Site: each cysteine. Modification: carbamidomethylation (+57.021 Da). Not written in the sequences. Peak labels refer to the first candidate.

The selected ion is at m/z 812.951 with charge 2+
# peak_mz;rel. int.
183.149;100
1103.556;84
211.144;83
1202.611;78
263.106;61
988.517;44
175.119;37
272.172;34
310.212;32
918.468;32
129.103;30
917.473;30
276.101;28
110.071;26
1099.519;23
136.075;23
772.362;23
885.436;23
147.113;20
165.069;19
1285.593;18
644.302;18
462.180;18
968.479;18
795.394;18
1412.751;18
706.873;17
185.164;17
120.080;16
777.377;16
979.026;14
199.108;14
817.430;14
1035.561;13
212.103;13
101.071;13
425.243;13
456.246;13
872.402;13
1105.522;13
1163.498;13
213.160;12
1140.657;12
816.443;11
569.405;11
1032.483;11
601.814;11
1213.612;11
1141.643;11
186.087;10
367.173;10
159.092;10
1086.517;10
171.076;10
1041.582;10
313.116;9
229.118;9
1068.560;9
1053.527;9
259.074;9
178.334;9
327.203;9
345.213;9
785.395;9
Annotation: 147.11 -> y1; 345.21 -> y3; 1041.58 -> y10; 1140.66 -> y11; 129.10 -> y1-H2O; 327.20 -> y3-H2O; 456.25 -> y4-H2O; 1035.56 -> b11-NH3; 101.07 -> immonium Q
Best match: EGQGIVAQGVLVEPTK
Reliability: 0.90
Elemental formula: C71H121N19O24 | Calculated monoisotopic mass: 1623.8832 Da | Explained intensity: 9% | Observed mass: 1623.887 Da
Probably mixed in: M[Oxidation]QWM[Oxidation]MLQQDEPR, charge 2, m/z 812.85; its peaks: 175.12 -> y1; 272.17 -> y2; 276.10 -> b2; 462.18 -> b3; 644.30 -> y5; 772.36 -> y6; 885.44 -> y7

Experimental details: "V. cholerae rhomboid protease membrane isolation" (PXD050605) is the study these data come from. The biological source of the sample is Vibrio cholerae O1 biovar El Tor str. N16961. Sample conditions: strain: N16961; material: membrane fraction; fraction: gel band 10. The sample was digested using trypsin. MS/MS acquired on Orbitrap Fusion Lumos.